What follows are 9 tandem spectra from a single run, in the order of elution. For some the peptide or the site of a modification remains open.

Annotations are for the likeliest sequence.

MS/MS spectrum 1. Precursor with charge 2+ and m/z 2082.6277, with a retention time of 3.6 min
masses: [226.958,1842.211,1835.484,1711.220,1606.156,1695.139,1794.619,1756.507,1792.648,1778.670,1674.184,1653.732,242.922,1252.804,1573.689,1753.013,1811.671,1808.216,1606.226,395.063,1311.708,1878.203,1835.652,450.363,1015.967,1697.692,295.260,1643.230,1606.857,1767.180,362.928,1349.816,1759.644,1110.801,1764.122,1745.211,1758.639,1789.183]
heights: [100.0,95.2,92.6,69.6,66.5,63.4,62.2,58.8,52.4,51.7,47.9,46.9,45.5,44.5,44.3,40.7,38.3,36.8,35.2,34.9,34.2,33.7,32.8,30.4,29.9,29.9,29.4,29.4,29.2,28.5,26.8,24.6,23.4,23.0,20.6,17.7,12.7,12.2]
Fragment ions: none
Proposed sequence: no confident match
Measured neutral mass: 4163.241 Da

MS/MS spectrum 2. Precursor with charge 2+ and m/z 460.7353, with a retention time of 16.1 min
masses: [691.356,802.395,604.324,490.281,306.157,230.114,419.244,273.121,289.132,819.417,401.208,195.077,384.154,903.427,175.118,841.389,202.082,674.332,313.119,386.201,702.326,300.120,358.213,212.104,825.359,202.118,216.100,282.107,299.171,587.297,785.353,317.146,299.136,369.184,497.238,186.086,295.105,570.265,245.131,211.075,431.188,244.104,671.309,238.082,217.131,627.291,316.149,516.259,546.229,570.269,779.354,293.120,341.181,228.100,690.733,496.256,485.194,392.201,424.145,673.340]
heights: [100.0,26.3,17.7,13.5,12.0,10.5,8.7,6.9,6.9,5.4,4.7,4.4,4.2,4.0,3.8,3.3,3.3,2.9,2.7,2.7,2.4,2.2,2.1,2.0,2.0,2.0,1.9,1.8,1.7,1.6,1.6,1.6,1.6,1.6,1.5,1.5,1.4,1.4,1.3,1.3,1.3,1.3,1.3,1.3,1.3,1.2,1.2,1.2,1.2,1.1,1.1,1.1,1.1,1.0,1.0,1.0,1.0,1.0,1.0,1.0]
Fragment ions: none
Proposed sequence: unknown
Measured neutral mass: 919.456 Da

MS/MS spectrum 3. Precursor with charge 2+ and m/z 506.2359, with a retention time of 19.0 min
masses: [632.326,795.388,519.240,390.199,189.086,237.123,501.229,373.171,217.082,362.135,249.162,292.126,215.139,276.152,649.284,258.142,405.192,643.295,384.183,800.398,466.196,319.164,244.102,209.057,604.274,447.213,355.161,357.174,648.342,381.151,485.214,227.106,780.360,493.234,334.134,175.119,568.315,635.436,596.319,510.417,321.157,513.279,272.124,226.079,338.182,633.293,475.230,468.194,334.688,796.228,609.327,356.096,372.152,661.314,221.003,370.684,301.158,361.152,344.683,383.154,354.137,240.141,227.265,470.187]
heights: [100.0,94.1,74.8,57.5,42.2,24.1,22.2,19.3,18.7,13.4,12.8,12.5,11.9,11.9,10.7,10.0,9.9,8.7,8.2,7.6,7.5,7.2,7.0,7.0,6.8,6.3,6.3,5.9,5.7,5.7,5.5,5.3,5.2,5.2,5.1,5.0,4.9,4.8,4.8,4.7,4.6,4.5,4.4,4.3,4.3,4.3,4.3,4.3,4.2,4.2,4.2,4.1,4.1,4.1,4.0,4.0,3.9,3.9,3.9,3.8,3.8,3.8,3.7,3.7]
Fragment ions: y(2) 276.15, y(3) 390.20, y(4) 519.24, y(5) 632.33, y(6) 795.39, b(2) 217.08, b(4) 493.23, y(2)-H2O 258.14, y(3)-NH3 373.17, y(4)-H2O 501.23, b(3)-H2O 362.14, a(2) 189.09, int. IEN 357.17
Proposed sequence: DTYIENEK [85%]
Matched intensity: 61%
Bond coverage: 5 of 7
Protein's organism: Rattus norvegicus
Measured neutral mass: 1010.457 Da
Residues whose order the peaks leave open: D1-T2, E7-K8

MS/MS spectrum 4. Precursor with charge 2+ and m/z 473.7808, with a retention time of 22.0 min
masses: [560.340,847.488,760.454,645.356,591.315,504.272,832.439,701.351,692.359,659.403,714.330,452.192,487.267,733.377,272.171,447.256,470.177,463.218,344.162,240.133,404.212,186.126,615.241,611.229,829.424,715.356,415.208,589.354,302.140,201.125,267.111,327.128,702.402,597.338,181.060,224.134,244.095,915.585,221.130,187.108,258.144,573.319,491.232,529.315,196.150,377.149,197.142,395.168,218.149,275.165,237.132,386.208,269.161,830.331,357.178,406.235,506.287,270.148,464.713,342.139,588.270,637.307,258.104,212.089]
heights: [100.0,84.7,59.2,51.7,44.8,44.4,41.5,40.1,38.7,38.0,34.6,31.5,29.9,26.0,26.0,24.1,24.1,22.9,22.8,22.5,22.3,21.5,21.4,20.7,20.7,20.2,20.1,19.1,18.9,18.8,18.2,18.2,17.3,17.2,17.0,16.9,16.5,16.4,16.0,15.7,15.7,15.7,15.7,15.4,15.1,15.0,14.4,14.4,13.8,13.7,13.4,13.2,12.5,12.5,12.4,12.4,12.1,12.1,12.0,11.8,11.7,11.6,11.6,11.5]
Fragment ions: y(4) 447.26, y(4) 2+ 224.13, y(5) 560.34, y(6) 659.40, y(7) 760.45, y(8) 847.49, b(2) 187.11, y(2)-NH3 258.14, b(3)-H2O 270.15
Proposed sequence: VSTVLTAQK [85%]
Matched intensity: 24%
Bond coverage: 5 of 8
Measured neutral mass: 945.547 Da
Residues whose order the peaks leave open: T6-K9

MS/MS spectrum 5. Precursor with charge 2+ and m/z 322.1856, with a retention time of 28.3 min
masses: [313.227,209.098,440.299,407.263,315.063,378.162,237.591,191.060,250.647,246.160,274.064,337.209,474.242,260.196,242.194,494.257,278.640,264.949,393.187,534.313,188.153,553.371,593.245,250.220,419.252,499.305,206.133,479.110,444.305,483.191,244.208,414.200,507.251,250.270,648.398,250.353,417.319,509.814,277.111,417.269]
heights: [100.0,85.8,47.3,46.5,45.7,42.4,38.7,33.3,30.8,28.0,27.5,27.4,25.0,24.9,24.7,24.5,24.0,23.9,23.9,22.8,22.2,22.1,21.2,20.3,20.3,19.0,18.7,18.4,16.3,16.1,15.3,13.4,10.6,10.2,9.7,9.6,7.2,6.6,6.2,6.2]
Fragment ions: none
Proposed sequence: unidentified
Measured neutral mass: 642.357 Da

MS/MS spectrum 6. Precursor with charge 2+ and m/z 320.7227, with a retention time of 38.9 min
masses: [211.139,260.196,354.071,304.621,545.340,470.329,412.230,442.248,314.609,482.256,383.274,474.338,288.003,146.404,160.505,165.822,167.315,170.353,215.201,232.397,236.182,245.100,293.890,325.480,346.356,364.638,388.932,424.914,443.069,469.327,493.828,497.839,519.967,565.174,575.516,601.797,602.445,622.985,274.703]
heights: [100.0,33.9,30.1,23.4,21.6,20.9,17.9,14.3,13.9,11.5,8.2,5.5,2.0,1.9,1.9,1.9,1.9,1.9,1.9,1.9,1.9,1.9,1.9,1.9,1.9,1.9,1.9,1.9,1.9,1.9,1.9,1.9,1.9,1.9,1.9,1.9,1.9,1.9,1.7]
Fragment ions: none
Proposed sequence: unassigned
Measured neutral mass: 639.431 Da

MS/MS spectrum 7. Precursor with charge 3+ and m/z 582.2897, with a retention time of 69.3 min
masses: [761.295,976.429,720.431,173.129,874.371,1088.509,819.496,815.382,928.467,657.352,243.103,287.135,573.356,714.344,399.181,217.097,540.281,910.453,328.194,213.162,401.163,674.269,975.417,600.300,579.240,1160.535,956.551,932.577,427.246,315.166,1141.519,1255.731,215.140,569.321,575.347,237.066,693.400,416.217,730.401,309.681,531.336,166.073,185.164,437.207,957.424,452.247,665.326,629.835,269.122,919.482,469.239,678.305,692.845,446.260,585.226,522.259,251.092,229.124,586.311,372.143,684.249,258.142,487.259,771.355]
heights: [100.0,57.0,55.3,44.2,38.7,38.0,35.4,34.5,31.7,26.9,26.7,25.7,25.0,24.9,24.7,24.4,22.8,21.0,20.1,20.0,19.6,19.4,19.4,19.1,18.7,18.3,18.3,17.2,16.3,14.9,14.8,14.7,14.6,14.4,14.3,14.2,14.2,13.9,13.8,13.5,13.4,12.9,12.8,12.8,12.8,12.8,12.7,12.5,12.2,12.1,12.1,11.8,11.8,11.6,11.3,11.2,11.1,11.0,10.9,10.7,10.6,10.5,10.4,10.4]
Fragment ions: none
Proposed sequence: none found
Measured neutral mass: 1743.847 Da

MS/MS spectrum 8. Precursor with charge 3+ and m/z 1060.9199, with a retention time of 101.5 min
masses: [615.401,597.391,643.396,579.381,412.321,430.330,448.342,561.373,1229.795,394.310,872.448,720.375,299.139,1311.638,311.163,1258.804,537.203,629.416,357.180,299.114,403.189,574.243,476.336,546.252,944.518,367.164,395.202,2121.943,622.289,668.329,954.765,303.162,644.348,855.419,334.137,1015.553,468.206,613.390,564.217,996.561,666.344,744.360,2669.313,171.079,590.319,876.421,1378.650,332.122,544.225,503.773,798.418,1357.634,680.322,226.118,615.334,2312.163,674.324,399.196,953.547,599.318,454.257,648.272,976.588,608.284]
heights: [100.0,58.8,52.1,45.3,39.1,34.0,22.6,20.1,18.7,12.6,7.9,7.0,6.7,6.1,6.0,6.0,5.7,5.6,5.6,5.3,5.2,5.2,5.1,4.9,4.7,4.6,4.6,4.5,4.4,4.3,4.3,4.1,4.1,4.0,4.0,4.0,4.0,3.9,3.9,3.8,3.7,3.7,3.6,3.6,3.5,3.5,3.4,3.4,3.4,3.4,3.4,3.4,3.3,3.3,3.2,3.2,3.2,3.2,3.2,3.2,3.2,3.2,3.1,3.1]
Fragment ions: none
Proposed sequence: no reliable match
Measured neutral mass: 3179.738 Da

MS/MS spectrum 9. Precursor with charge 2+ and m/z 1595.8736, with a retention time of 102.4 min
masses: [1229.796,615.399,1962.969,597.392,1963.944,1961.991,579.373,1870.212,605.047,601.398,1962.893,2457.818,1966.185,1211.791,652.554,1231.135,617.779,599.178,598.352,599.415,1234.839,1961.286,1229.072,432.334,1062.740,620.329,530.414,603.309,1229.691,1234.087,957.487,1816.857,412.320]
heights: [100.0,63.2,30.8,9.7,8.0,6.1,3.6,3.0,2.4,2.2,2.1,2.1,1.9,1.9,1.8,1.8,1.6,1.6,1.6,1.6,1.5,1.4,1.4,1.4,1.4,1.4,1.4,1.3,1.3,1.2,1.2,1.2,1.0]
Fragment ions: none
Proposed sequence: no reliable match
Measured neutral mass: 3189.733 Da

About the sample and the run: Sample source (organism): Rattus norvegicus. Cleaved with trypsin. Recorded on impact II.